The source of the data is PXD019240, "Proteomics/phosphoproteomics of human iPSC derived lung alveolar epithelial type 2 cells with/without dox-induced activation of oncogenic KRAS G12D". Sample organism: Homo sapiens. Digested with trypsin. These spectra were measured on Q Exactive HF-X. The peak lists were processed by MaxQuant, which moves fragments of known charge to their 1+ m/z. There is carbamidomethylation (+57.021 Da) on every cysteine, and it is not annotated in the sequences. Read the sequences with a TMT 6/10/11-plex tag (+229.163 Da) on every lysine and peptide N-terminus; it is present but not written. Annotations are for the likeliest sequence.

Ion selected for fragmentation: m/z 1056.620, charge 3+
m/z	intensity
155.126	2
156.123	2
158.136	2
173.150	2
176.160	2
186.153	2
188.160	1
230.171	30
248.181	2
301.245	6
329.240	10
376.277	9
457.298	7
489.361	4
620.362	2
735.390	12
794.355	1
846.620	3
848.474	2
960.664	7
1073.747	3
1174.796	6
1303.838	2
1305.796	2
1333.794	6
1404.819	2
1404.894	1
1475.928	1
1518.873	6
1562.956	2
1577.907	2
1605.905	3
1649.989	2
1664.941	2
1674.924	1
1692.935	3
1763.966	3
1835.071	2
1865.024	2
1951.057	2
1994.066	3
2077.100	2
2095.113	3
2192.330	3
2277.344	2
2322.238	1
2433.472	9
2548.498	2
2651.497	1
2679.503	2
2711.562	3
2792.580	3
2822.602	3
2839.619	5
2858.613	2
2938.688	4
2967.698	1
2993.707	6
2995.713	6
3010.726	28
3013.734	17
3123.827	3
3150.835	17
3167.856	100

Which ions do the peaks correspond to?
230.171: cleaved tag | 301.245: a1 | 329.240: b1 | 376.277: y1 | 457.298: b2 | 489.361: y2 | 620.362: b3 | 735.390: b4 | 846.620: y3 | 848.474: b5 | 960.664: y4 | 1073.747: y5 | 1174.796: y6 | 1303.838: y7 | 1305.796: a7 | 1333.794: b7 | 1404.819: b8 | 1404.894: y8 | 1475.928: y9 | 1518.873: b9 | 1562.956: y10 | 1577.907: a10 | 1605.905: b10 | 1649.989: y11 | 1664.941: a11 | 1674.924: b11-H2O | 1692.935: b11 | 1763.966: b12 | 1835.071: y13 | 1865.024: b13 | 1994.066: b14 | 2077.100: b15-H2O | 2095.113: b15 | 2192.330: y14 | 2322.238: b17 | 2433.472: y16 | 2548.498: y17 | 2651.497: a18 | 2679.503: b18 | 2711.562: y18 | 2792.580: b19 | 2822.602: y19-NH3 | 2839.619: y19 | 3167.856: precursor

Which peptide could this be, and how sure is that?
VQYDLQKANSSATETINKLK, probability 0.99

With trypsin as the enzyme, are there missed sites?
2, after K7 and K18.